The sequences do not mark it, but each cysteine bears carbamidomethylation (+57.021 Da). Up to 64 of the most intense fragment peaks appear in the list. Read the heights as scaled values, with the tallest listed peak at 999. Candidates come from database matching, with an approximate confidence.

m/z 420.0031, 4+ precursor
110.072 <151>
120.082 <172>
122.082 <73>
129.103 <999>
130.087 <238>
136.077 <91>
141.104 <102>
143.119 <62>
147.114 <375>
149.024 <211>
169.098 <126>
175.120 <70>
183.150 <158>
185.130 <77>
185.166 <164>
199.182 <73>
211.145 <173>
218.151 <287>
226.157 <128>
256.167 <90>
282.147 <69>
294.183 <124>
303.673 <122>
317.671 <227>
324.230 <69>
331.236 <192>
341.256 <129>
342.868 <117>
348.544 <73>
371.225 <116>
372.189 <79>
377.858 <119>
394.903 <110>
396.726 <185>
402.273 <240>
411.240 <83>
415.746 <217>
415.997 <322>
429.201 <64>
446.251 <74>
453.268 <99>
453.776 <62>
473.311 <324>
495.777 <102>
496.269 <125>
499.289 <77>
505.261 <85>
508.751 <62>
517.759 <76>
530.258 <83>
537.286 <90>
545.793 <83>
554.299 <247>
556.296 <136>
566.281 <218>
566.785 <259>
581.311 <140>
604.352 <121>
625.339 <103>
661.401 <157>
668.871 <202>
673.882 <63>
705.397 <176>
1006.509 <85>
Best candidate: KVIPKDYKTMAALAK, 0.99
Mods: none
Formula: C77H133N19O20S
Theoretical neutral mass: 1675.9695 Da
Protein: cAMP-dependent protein kinase type I-alpha regulatory subunit (PRKAR1A, P10644)
Residues: 116-130
Observed mass: 1675.983 Da
Assignments: y1 (147.114), y2 (218.151), y3 (331.236), y4 (402.273), y5 (473.311), y6 (604.352), y7 (705.397), y10 2+ (556.296), y12 2+ (668.871), y12 3+ (446.251), b3 (341.256), b12 2+ (673.882), y1-H2O (129.103), y1-NH3 (130.087), b2-NH3 (211.145), b3-NH3 (324.230), parent-NH3 4+ (415.746), AAL internal (256.167), Imm-Y (136.077), parent-NH3 4+ isotope (415.997)

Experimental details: The sample is from Homo sapiens. Digested with trypsin. Peptide fragmentation: HCD.